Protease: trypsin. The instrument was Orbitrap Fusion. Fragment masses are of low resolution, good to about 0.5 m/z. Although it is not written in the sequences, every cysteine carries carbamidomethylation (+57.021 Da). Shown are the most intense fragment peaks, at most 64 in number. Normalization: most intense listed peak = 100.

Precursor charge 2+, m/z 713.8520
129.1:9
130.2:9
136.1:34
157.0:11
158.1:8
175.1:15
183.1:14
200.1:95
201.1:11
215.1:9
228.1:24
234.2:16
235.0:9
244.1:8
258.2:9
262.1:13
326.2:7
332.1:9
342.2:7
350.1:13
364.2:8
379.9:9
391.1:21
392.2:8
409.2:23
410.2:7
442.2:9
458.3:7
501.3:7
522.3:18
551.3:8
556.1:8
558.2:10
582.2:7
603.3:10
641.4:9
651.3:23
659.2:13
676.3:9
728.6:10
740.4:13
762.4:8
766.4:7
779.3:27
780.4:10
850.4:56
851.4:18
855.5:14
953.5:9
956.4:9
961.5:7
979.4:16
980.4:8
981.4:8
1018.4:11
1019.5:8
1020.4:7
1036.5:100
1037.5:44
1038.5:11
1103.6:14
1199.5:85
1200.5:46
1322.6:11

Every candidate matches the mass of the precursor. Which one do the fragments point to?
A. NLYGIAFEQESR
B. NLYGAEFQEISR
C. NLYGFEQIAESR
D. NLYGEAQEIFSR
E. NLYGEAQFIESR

Answer: D
The b and y ions that match come to 8 for A, 8 for B, 7 for C, 13 for D and 10 for E.

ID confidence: firm
Annotated peaks: 136.1 -> immonium Y, 157.0 -> y1-H2O, 175.1 -> y1, 200.1 -> a2, 228.1 -> b2, 244.1 -> y2-H2O, 262.1 -> y2, 391.1 -> b3, 409.2 -> y3, 410.2 -> y3+i, 522.3 -> y4, 651.3 -> y5, 762.4 -> y6-NH3, 779.3 -> y6, 780.4 -> y6+i, 850.4 -> y7, 851.4 -> y7+i, 961.5 -> y8-H2O, 979.4 -> y8, 980.4 -> y8+i, 1018.4 -> b9, 1036.5 -> y9, 1037.5 -> y9+i, 1199.5 -> y10, 1200.5 -> y10+i